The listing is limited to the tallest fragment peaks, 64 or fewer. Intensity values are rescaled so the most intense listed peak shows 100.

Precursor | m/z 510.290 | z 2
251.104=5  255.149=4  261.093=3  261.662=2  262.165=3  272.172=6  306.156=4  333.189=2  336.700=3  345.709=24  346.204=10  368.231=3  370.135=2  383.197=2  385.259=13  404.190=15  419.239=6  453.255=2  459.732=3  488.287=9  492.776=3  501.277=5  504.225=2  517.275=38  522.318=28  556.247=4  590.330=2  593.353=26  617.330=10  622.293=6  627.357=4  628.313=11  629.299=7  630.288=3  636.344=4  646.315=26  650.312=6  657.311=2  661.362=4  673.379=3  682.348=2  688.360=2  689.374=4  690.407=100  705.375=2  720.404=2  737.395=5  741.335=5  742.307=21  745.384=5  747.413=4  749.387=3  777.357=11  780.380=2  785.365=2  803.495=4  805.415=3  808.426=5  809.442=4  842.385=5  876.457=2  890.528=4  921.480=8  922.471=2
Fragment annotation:
255.15 y2-NH3+
261.66 y4++
272.17 y2+
306.16 internal-PAH
345.71 y6++
368.23 y3-NH3+
385.26 y3+
522.32 y4+
593.35 y5+
673.38 y6-NH3+
690.41 y6+
803.50 y7+
890.53 y8+
Sequence: ESLPAHLPR (confidence 0.99)
PTMs: none
Formula: C45H74N14O13
Calculated monoisotopic mass: 1018.5560 Da
Share of listed intensity explained: 42%
Bond coverage: 7 of 8
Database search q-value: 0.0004
Protein: Oligodendrocyte-myelin glycoprotein (OMG, P23515)
Location: 91-99
Peptide ends: one end was not made by the enzyme
Order not fixed by the main ion series: P8-R9

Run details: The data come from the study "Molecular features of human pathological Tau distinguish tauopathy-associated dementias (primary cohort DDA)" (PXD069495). Sample source (organism): Homo sapiens. Digestion of the proteins employed trypsin. Acquisition was done on timsTOF Pro.